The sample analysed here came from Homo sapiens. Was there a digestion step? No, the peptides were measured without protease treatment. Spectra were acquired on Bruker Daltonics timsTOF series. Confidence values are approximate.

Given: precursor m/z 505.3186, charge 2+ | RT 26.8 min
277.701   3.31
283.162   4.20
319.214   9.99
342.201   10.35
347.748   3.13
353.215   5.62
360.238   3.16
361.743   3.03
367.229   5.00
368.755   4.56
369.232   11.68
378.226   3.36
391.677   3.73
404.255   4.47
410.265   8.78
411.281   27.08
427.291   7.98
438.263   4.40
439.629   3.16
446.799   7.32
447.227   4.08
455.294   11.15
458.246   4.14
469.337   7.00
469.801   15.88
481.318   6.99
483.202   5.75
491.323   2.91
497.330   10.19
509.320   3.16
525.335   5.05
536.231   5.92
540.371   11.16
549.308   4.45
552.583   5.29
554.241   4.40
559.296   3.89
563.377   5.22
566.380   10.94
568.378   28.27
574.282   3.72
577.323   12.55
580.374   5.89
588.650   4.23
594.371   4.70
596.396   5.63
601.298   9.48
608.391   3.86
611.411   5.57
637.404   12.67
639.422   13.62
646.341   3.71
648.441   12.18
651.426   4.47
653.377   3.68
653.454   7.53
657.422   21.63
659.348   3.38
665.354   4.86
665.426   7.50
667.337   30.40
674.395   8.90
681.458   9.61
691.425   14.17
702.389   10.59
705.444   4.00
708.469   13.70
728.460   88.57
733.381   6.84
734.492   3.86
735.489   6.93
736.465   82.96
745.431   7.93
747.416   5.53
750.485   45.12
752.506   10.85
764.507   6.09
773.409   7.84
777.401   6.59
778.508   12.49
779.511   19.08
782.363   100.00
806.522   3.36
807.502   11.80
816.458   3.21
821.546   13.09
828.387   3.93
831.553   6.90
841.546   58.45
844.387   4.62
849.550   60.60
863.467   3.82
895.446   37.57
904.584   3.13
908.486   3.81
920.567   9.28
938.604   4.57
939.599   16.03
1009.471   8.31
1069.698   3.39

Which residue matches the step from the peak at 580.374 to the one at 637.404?
The gap equals 57.030 and corresponds to glycine (G), which has a residue mass of 57.021.

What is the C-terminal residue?
Alanine (A)

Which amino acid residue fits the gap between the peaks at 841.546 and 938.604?
For a gap of 97.058, the match is proline (P), with residue mass 97.053.

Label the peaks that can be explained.
657.422: y7
728.460: y8 +A
841.546: y9 +I
938.604: y10 +P
469.801: y10++
353.215: b4
481.318: b5 +K
580.374: b6 +V
637.404: b7 +G
736.465: b8 +V
849.550: b9 +L
920.567: b10 +A
831.553: b9-H2O
708.469: a8
821.546: a9

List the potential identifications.
APIAKVGVLAA (confidence 99%)